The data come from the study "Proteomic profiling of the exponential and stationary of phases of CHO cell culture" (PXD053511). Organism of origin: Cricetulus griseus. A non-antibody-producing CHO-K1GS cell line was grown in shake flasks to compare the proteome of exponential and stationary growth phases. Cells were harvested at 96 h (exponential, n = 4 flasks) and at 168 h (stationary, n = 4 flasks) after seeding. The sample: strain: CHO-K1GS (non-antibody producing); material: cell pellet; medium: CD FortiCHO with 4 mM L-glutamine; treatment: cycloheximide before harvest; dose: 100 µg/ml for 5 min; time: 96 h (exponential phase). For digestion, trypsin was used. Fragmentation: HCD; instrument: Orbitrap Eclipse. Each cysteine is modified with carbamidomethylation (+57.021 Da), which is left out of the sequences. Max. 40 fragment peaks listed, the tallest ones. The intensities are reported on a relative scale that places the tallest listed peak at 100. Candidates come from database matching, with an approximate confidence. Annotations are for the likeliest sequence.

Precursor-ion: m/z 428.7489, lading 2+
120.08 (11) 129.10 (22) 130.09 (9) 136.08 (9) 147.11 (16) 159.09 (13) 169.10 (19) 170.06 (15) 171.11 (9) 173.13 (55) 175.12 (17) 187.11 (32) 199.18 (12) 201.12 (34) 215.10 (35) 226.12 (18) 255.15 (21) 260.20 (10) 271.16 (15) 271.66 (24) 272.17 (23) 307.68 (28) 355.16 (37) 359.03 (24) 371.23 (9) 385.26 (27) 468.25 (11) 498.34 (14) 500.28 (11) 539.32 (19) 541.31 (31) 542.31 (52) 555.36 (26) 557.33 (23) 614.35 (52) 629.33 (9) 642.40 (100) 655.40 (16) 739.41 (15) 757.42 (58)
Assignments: y(1) = 175.12, a(2) = 187.11, b(2) = 215.10, y(2)-17 = 255.15, y(2) = 272.17, internal SGLL = 371.23, y(3) = 385.26, y(4) = 498.34, y(5) = 555.36, y(6) = 642.40, y(7)-18 = 739.41, y(7) = 757.42
Candidate peptides: {"VDSGLLPR": "confident, 99%"}
Modified residues: none
Chemical formula: C37H65N11O12
Precursor mass error: +2.1 ppm
Bonds covered: 7 of 7
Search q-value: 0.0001
Neutral mass: 855.483 Da